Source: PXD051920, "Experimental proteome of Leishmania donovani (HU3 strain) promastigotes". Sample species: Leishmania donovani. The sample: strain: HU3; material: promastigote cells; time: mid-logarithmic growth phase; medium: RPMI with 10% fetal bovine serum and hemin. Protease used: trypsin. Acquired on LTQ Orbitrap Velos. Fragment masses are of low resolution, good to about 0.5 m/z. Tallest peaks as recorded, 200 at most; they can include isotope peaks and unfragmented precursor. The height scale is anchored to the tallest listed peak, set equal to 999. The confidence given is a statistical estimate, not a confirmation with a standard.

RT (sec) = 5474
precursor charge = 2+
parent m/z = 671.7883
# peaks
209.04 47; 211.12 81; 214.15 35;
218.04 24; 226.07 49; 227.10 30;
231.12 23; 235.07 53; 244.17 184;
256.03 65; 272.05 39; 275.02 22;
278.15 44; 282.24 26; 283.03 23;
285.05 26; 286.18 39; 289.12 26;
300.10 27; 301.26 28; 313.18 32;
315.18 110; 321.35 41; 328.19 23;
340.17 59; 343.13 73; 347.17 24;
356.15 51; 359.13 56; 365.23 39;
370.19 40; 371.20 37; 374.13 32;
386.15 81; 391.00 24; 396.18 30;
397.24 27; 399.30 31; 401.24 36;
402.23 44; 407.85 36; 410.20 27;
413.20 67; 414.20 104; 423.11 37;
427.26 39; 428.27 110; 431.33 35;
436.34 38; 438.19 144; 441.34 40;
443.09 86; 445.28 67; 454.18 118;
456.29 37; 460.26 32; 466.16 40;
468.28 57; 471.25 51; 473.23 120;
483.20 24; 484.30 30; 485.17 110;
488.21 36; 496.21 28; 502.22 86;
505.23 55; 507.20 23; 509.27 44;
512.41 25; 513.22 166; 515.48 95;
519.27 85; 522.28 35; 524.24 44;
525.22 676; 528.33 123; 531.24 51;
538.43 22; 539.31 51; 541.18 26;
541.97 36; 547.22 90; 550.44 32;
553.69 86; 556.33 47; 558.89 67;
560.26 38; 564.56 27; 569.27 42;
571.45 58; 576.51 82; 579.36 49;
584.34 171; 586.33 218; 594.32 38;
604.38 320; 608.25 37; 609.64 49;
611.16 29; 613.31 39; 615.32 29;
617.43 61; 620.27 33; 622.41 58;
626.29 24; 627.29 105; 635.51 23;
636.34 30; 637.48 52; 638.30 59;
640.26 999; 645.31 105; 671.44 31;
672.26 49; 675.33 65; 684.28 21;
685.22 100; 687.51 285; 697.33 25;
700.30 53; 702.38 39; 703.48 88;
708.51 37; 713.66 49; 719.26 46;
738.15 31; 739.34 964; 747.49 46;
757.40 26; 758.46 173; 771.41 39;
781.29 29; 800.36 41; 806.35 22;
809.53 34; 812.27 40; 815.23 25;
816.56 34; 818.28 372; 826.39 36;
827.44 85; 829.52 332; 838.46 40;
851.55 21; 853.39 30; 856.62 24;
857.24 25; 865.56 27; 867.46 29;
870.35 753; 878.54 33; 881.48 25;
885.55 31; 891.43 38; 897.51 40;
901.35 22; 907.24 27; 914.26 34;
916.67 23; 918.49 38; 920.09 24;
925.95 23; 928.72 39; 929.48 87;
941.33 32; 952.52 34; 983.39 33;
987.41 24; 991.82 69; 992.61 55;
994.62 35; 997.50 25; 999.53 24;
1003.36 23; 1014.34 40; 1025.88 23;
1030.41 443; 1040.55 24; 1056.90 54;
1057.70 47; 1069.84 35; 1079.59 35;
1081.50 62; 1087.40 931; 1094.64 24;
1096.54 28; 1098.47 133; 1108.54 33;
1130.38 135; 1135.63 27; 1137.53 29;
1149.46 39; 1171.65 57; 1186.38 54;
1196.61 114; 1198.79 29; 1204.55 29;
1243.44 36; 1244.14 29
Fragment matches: 278.15 -> y2 +MK, 438.19 -> y3 +C[+57.0215], 525.22 -> y4 +S, 640.26 -> y5 +D, 739.34 -> y6 +V, 870.35 -> y7 +M, 1030.41 -> y8 +C[+57.0215], 1087.40 -> y9 +G, 313.18 -> b4, 473.23 -> b5 +C[+57.0215], 604.38 -> b6 +M, 703.48 -> b7 +V, 818.28 -> b8 +D, 1196.61 -> b11 +SC[+57.0215]M, 586.33 -> b6-H2O, 800.36 -> b8-H2O, 445.28 -> a5
Candidate: VGVGC[+57.0215]MVDSC[+57.0215]MK - 99%
Calculated monoisotopic mass: 1341.5549 Da; Backbone bonds with an ion: 9 of 11; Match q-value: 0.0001; Protein's organism: Leishmania donovani; Neutral mass: 1341.562 Da